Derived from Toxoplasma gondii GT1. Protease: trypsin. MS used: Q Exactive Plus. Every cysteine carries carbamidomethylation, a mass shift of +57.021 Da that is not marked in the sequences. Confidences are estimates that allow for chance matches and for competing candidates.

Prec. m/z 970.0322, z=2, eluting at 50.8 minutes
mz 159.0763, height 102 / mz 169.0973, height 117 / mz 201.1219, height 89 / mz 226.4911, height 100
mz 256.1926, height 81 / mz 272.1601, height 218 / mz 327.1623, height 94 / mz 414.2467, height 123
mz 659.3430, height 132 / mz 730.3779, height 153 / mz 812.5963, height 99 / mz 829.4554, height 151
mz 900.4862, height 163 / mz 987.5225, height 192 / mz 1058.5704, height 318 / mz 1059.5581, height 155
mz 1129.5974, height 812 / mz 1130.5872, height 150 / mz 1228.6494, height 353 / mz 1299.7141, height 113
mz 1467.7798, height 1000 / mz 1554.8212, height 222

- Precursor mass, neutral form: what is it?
  M = (m/z − 1.00728) × 2 = 1938.050 Da.

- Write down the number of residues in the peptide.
  It contains 22 residues.

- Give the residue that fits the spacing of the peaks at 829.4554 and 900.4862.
  The difference is 71.0308, which corresponds to alanine (A), residue mass 71.0371.

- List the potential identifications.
  TGLLSPAAVAASAVASASPAAR
Match confidence: near certain

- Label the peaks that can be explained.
  * 414.25 = y4
* 659.34 = y7
* 730.38 = y8
* 829.46 = y9
* 900.49 = y10
* 987.52 = y11
* 1058.57 = y12
* 1129.60 = y13
* 1228.65 = y14
* 1299.71 = y15
* 1467.78 = y17
* 1554.82 = y18
* 159.08 = b2
* 272.16 = b3
* 169.10 = int. PA
* 201.12 = int. LS

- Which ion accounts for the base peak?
  The ion observed at m/z 1467.7798 is y17. It represents the last 17 residues (PAAVAASAVASASPAAR), charge 1+.

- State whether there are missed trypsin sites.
  None were missed.

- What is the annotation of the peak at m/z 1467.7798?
  The peak at m/z 1467.7798 comes from y17, that is, the last 17 residues (PAAVAASAVASASPAAR), charge 1+.